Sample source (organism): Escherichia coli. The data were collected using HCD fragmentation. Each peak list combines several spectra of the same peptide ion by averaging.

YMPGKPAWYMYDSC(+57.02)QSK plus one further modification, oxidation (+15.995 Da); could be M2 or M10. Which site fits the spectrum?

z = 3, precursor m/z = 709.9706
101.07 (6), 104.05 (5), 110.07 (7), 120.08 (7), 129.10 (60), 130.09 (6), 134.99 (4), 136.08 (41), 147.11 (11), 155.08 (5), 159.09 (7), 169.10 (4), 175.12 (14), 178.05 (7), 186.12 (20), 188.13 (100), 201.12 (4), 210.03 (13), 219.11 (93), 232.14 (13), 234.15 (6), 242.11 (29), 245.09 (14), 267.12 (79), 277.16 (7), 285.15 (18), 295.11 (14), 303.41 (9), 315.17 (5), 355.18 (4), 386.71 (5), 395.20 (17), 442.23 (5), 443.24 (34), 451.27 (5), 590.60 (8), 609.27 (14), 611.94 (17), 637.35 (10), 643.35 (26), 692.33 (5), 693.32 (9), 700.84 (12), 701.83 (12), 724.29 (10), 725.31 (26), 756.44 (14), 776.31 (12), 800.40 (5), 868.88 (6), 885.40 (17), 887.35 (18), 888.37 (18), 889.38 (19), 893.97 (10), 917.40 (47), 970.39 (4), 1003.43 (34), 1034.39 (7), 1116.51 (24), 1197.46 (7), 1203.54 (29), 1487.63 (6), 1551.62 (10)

The assignment to M10 agrees with b2 at 295.11, y12^2 at 776.31 and y15^2 at 917.40, while the assignment to M2 does not. Result: site M10, YMPGKPAWYM(+15.99)YDSC(+57.02)QSK.

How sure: almost certain, 99%
Ion assignments:
  147.11 y1
  234.15 y2
  609.27 y5
  724.29 y6
  887.35 y7
  1034.39 y8
  1197.46 y9
  1551.62 y12
  776.31 y12^2
  868.88 y14^2
  917.40 y15^2
  611.94 y15^3
  295.11 b2
  129.10 y1-H2O
  130.09 y1-NH3
  970.39 y8-CH4SO
  1487.63 y12-CH4SO
  885.40 y15-CH4SO^2
  267.12 a2
  355.18 internal-PAW
  451.27 internal-PGKPA
  637.35 internal-PGKPAW
  101.07 imm. Q
  104.05 imm. M
  136.08 imm. Y
  159.09 imm. W
  888.37 y7 M+1
  889.38 y7 M+2